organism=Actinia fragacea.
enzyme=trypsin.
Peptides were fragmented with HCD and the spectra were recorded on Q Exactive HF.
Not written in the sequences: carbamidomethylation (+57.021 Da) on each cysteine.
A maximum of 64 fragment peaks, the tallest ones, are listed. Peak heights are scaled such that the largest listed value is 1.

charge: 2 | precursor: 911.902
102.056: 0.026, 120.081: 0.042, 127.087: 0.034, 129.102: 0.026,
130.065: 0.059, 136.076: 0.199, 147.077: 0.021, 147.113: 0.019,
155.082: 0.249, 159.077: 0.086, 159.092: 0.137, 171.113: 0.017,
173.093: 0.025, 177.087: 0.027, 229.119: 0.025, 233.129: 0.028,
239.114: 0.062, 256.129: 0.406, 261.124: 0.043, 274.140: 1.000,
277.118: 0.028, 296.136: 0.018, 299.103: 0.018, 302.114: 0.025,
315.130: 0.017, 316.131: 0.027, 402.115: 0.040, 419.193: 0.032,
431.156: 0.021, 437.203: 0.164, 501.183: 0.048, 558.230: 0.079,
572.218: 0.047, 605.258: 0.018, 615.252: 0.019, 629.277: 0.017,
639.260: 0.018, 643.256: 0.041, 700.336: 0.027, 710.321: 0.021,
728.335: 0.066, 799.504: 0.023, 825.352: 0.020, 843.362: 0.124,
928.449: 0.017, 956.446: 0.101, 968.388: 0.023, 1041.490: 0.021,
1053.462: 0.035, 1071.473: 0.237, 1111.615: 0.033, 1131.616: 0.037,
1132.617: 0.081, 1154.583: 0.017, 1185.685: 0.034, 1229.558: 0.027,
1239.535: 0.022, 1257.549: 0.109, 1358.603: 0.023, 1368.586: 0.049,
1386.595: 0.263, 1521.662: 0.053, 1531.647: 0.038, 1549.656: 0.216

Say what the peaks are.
[(177.09, "y(2) +GT"), (274.14, "y(3) +P"), (437.20, "y(4) +Y"), (239.11, "b(2) +TH"), (296.14, "b(3) +G"), (558.23, "b(5) +FD"), (615.25, "b(6) +G"), (728.34, "b(7) +L"), (843.36, "b(8) +D"), (956.45, "b(9) +L"), (1071.47, "b(10) +D"), (1257.55, "b(11) +W"), (629.28, "b(11)²⁺"), (1386.60, "b(12) +E"), (1549.66, "b(13) +Y"), (102.06, "y(1)-H2O"), (159.08, "y(2)-H2O"), (256.13, "y(3)-H2O"), (419.19, "y(4)-H2O"), (710.32, "b(7)-H2O"), (825.35, "b(8)-H2O"), (1053.46, "b(10)-H2O"), (1239.54, "b(11)-H2O"), (1368.59, "b(12)-H2O"), (1531.65, "b(13)-H2O"), (700.34, "a(7)"), (928.45, "a(9)"), (1229.56, "a(11)"), (1358.60, "a(12)"), (1521.66, "a(13)"), (127.09, "PG-CO internal"), (155.08, "PG internal"), (171.11, "GL internal"), (229.12, "LD internal"), (233.13, "YP-CO internal"), (261.12, "YP internal"), (302.11, "DW internal"), (316.13, "WE internal"), (431.16, "DWE internal"), (120.08, "imm F"), (136.08, "imm Y"), (159.09, "imm W")]

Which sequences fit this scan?
THGFDGLDLDWEYPGT
Confidence: 0.99

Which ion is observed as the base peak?
The ion y(3) gives the peak at m/z 274.140; it corresponds to the last 3 residues (PGT), charge 1+.

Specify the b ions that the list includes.
b2, b3, b5, b6, b7, b8, b9, b10, b11, b12 and b13.